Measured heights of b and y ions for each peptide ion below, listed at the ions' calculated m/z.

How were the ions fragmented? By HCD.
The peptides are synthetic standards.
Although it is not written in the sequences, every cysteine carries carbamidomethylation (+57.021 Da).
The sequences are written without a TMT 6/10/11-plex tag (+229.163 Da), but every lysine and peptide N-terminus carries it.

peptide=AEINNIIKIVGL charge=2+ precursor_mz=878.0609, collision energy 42
132.10	1	y(1)
189.12	1	y(2)
301.21	43	b(1)
430.25	100	b(2)
543.33	28	b(3)
657.38	31	b(4)
663.44	2	y(10)(2+)
677.93	74	b(8)(2+)
734.47	14	b(9)(2+)
758.53	17	y(5)
771.42	71	b(5)
784.00	5	b(10)(2+)
812.51	10	b(11)(2+)
871.62	8	y(6)
884.50	41	b(6)
984.70	2	y(7)
997.59	22	b(7)
1098.74	2	y(8)
1212.79	2	y(9)

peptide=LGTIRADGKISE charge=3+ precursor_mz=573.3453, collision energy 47
148.06	10	y(1)
235.09	15	y(2)
343.25	27	b(1)
385.76	15	b(5)(2+)
400.28	32	b(2)
478.79	39	b(7)(2+)
501.32	100	b(3)
507.30	5	b(8)(2+)
609.36	3	y(9)(2+)
614.41	24	b(4)
688.39	6	y(11)(2+)
705.43	5	y(4)
762.46	31	y(5)
877.48	11	y(6)
948.52	16	y(7)
956.57	8	b(7)
1013.59	22	b(8)

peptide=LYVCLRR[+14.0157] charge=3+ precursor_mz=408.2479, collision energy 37
189.13	100	y(1)
229.66	5	y(3)(2+)
309.68	2	y(4)(2+)
343.25	75	b(1)
359.21	2	y(5)(2+)
440.74	12	y(6)(2+)
458.32	3	y(3)
506.32	64	b(2)
605.39	15	b(3)
618.35	5	y(4)
717.42	3	y(5)
765.42	4	b(4)
880.48	4	y(6)